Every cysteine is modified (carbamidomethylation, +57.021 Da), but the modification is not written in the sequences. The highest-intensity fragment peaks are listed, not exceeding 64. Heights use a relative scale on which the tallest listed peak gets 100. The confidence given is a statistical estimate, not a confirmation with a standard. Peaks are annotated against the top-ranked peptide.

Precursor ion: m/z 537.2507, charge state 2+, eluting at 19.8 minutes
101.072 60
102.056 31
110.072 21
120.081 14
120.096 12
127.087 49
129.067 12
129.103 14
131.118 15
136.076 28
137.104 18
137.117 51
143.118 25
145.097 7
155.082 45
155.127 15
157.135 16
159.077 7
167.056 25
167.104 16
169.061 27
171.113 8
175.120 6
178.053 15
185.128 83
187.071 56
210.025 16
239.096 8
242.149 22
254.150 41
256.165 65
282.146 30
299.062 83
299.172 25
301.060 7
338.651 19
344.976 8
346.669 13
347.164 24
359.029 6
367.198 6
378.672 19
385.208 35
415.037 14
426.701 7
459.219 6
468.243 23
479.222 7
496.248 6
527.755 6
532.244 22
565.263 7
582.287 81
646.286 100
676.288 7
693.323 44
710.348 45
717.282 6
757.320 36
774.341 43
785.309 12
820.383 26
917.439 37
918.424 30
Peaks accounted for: 185.128 = y1 +R[Label:13C(6)15N(4)], 256.165 = y2 +A, 385.208 = y3 +E, 532.244 = y4 +M[Oxidation], 646.286 = y5 +N, 774.341 = y6 +Q, 187.071 = b2 +EG, 367.198 = y3-H2O, 468.243 = y4-CH4SO, 582.287 = y5-CH4SO, 710.348 = y6-CH4SO, 757.320 = y6-NH3, 378.672 = y6-H2O(2+), 169.061 = b2-H2O, 282.146 = b3-H2O, 102.056 = a1, 159.077 = a2, 299.172 = int GLQ, 101.072 = Q immonium
Candidate peptides:
#1 EGLQNM[Oxidation]EAR[Label:13C(6)15N(4)], probability 0.99
Mods: oxidation on M6 and a heavy SILAC label on R9 | Precursor mass error: +2.0 ppm | Intensity explained: 48% | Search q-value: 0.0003 | Observed mass: 1072.487 Da | Order taken from the database: E1-G2

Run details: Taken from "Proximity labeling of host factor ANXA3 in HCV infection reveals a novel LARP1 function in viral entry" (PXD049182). Conditions of this sample: organism: Homo sapiens; hepatitis C virus; strain: Huh7.5; material: cell lysate streptavidin pull-down; extract: biotinylated proteins, streptavidin enrichment, in-gel trypsin digest. Digestion protease: trypsin. Mass spectrometer: Q Exactive. Fragmentation method: HCD.